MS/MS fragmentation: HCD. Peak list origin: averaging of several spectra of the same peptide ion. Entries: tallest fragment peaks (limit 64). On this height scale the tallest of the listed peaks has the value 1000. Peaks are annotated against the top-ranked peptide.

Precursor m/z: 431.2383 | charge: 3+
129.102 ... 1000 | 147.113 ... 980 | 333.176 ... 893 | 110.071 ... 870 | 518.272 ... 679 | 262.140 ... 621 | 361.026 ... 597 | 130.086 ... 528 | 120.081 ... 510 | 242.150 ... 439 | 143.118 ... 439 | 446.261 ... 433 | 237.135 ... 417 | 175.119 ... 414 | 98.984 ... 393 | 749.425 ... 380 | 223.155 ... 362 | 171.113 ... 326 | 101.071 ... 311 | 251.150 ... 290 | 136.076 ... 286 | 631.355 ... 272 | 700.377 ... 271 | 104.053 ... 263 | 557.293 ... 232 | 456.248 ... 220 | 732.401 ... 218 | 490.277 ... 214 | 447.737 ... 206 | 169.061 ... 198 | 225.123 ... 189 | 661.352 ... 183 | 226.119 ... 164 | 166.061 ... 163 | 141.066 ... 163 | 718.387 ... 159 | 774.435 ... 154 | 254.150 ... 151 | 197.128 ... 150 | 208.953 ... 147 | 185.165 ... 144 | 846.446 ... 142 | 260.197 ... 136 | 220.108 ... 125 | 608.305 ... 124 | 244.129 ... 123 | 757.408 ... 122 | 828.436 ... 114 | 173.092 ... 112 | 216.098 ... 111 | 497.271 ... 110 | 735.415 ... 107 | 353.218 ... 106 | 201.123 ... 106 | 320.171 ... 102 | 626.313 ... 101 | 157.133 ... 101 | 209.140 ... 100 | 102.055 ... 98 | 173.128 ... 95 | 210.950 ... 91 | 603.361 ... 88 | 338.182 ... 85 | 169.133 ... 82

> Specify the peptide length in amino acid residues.
Residue count: 12.

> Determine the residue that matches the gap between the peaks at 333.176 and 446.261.
Delta = 113.085; match: leucine or isoleucine (L/I) (residue mass 113.084).

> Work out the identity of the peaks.
y1-H2O = 129.102, y1 = 147.113, y3 = 333.176, imm(H) = 110.071, b5 = 518.272, y2 = 262.140, y1-NH3 = 130.086, internal QI = 242.150, internal GL-CO = 143.118, y4 = 446.261, internal VH = 237.135, internal HI-CO = 223.155, internal GL = 171.113, imm(Q) = 101.071, internal HI = 251.150, b6 = 631.355, b7-H2O = 700.377, y5-NH3 = 557.293, y8++ = 456.248, a5 = 490.277, y8-NH3++ = 447.737, b2 = 169.061, y6 = 661.352, a2 = 141.066, b7 = 718.387, y7 = 774.435, a3 = 254.150, b8 = 846.446, y2-H2O = 244.129, y7-NH3 = 757.408, b8-H2O = 828.436, internal SQ = 216.098, y9-NH3++ = 497.271, internal IS = 201.123, internal HIS-H2O = 320.171, internal VH-CO = 209.140, internal IS-CO = 173.128, a6 = 603.361, internal HIS = 338.182

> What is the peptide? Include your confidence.
E(pyro)GLVHISQIADK (high, 99%)

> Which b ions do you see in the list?
b2, b5, b6, b7 and b8.

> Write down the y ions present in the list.
y1, y2, y3, y4, y6, y7 and y8.

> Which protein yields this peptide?
Polyribonucleotide nucleotidyltransferase (pnp, P05055), residues 646 to 657.

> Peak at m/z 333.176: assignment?
The peak at m/z 333.176 comes from y3, that is, the last 3 residues (ADK), charge 1+.